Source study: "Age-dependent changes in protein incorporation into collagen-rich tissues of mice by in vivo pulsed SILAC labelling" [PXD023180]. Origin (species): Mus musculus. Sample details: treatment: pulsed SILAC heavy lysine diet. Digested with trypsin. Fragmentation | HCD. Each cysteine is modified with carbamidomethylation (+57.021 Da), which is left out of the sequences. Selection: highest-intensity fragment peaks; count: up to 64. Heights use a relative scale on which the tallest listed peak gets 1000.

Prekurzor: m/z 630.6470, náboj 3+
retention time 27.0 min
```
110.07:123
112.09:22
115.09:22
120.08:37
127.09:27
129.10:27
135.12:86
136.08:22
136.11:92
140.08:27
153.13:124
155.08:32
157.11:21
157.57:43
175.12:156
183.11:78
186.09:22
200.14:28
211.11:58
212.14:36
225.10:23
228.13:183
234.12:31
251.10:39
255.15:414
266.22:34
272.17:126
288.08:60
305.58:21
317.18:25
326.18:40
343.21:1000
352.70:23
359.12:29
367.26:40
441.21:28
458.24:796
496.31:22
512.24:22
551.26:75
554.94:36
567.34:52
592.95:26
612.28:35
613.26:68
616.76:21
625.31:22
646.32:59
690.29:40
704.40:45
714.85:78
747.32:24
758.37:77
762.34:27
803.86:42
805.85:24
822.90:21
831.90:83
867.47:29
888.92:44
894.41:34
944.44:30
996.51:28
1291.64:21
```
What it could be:
1. LNFSHGTHEYHAETIK[+6.0201] 0.99
PTMs: a heavy SILAC label on K16
Calculated mass: 1888.9163 Da
Mass error: +1.5 ppm
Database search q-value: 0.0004
Protein match: Pyruvate kinase PKM (Pkm, P52480)
Protein positions: 74-89
Organism: Mus musculus
Neutral mass: 1888.919 Da
Residues the ladder does not order: G6-H8
Assignments: 153.13 -> y1 | 266.22 -> y2 | 367.26 -> y3 | 496.31 -> y4 | 567.34 -> y5 | 704.40 -> y6 | 352.70 -> y6++ | 867.47 -> y7 | 996.51 -> y8 | 1291.64 -> y11 | 646.32 -> y11++ | 714.85 -> y12++ | 758.37 -> y13++ | 831.90 -> y14++ | 554.94 -> y14+++ | 888.92 -> y15++ | 592.95 -> y15+++ | 228.13 -> b2 | 512.24 -> b9++ | 762.34 -> b13++ | 135.12 -> y1-H2O | 136.11 -> y1-NH3 | 822.90 -> y14-H2O++ | 211.11 -> b2-NH3 | 803.86 -> b14-H2O++ | 200.14 -> a2 | 110.07 -> Imm-H | 120.08 -> Imm-F | 136.08 -> Imm-Y